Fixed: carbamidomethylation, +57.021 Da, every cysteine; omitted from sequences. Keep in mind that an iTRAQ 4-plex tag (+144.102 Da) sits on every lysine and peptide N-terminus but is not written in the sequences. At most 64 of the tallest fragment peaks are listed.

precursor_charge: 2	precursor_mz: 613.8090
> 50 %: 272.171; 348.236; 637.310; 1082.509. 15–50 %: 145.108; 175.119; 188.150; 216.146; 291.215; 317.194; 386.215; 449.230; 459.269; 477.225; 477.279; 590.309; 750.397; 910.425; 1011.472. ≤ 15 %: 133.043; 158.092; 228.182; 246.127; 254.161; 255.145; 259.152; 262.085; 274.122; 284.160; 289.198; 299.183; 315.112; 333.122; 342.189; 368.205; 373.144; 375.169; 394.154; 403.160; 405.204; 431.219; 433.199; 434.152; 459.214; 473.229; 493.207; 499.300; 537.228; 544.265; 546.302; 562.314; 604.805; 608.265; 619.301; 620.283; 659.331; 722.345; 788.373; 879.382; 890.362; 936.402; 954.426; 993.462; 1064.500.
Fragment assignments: 133.043: immonium C(cam), 145.108: cleaved tag, 188.150: a1, 216.146: b1, 246.127: int CL-CO, 262.085: int TC, 274.122: int CL, 289.198: a2, 291.215: y1, 299.183: b2-H2O, 317.194: b2, 348.236: y2, 375.169: int TCL, 434.152: int CLC, 449.230: a3, 459.214: b3-H2O, 459.269: y3-H2O, 477.225: b3, 477.279: y3, 562.314: a4, 590.309: b4, 604.805: precursor-H2O^2+, 619.301: y4-H2O, 620.283: y4-NH3, 637.310: y4, 750.397: y5, 879.382: b6, 910.425: y6, 936.402: b7, 993.462: y7-H2O, 1011.472: y7
Candidates, best first: {"ATCLCEGK": 0.99}
Formula: C44[13C]6H87N13[15N]2O16S2; Mass error: -0.3 ppm; Explained intensity: 63%; Protein's organism: Mus musculus; Observed mass: 1225.603 Da; Stretches of unproven order: none

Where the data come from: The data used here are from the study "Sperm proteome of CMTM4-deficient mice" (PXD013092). Species sampled: Mus musculus. Conditions of this sample: material: sperm; itraq mix: Cmtm4 knockout and wild type. Digested with trypsin. Note that the instrument was Q Exactive.